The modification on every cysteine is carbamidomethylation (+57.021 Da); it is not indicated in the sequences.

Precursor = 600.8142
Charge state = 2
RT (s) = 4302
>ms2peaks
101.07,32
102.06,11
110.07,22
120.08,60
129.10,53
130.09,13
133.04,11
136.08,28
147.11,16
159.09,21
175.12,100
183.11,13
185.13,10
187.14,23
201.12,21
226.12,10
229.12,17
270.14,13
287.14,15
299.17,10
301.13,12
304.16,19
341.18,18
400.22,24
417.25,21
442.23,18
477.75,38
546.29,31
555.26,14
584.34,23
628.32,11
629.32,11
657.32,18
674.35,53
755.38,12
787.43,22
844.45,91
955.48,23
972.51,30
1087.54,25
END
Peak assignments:
175.12  y1 +R
304.16  y2 +Q[+0.9840]
417.25  y3 +L
546.29  y4 +E
674.35  y5 +Q
787.43  y6 +L
844.45  y7 +G
972.51  y8 +Q
1087.54  y9 +D
229.12  b2 +LD
287.14  y2-NH3
400.22  y3-NH3
657.32  y5-NH3
955.48  y8-NH3
477.75  y8-H2O(2+)
201.12  a2
299.17  QGL internal
101.07  imm(Q)
102.06  imm(E)
Peptide: LDQGLQELQ[+0.9840]R, probability 99%
Elemental formula: C50H85N15O19
From protein: Solute carrier family 22 member 12 (Slc22a12, Q8CFZ5)
Observed mass: 1199.614 Da

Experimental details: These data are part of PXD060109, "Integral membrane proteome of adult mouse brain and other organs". In terms of species, the sample is from Mus musculus. Digestion enzyme: trypsin.